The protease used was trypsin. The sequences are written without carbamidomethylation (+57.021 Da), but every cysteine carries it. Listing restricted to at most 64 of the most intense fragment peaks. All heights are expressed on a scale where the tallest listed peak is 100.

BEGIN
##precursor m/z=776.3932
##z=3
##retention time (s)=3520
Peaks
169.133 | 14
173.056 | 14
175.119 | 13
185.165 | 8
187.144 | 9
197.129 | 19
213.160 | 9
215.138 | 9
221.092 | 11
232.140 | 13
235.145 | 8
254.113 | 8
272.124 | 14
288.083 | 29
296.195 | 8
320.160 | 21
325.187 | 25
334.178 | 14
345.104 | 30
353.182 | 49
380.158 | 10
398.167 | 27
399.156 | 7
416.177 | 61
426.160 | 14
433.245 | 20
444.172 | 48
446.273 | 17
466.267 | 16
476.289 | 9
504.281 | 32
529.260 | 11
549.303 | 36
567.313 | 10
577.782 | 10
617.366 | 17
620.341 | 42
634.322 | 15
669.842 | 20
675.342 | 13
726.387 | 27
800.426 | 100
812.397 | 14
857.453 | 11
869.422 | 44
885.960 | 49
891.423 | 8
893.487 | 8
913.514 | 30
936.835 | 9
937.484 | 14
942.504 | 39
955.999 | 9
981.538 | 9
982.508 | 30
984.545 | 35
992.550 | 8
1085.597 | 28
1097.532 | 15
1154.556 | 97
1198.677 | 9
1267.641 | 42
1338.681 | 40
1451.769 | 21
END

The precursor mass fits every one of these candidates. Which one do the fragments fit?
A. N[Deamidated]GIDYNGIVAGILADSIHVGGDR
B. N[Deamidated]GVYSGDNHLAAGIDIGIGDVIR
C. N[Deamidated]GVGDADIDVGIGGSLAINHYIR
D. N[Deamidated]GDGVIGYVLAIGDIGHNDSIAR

D: N[Deamidated]GDGVIGYVLAIGDIGHNDSIAR. Matching b and y ions: 2 for A, 4 for B, 5 for C and 22 for D.

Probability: 0.95
Peaks accounted for:
- y1, 175.12
- y4, 446.27
- y6, 675.34
- y7, 812.40
- y8, 869.42
- y9, 982.51
- y10, 1097.53
- y11, 1154.56
- y11++, 577.78
- y12, 1267.64
- y12++, 634.32
- y13, 1338.68
- y13++, 669.84
- y14, 1451.77
- y14++, 726.39
- y16++, 857.45
- y17++, 885.96
- y18++, 942.50
- b2, 173.06
- b3, 288.08
- b4, 345.10
- b5, 444.17
- b5-H2O, 426.16
- a5, 416.18
- internal VI-CO, 185.17
- internal VI, 213.16
- internal GY, 221.09
- internal DGV, 272.12
- internal GYV, 320.16
- internal IGY, 334.18
- internal VIGY, 433.25